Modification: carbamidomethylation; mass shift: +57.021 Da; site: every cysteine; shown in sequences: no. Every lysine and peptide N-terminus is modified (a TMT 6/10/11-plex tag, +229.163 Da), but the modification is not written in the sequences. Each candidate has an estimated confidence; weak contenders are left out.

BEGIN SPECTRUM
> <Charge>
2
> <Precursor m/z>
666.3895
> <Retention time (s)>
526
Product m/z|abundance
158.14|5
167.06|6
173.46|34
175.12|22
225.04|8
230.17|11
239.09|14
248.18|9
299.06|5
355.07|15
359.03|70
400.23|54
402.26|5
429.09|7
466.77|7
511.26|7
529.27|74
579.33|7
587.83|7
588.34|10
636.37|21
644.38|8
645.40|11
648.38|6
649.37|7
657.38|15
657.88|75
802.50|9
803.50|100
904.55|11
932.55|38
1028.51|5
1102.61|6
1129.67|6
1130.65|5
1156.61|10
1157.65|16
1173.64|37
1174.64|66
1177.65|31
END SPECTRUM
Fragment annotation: 803.50 -> b3 | 657.88 -> prec-NH3(2+) | 529.27 -> y4 | 400.23 -> y3 | 932.55 -> b4 | 175.12 -> y1 | 1157.65 -> b6 | 657.38 -> prec-H2O(2+) | 904.55 -> a4 | 230.17 -> cleaved tag | 511.26 -> y4-H2O | 579.33 -> b6(2+) | 466.77 -> b4(2+) | 1129.67 -> a6
Sequence: TKDEPQR
Match confidence: weak
Neutral mass: 1330.764 Da

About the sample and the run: Source organism: Homo sapiens. Experimental condition: material: sperm from semen; clinical group: normal. Digested with trypsin. Mass spectrometer Orbitrap Fusion, fragmentation HCD.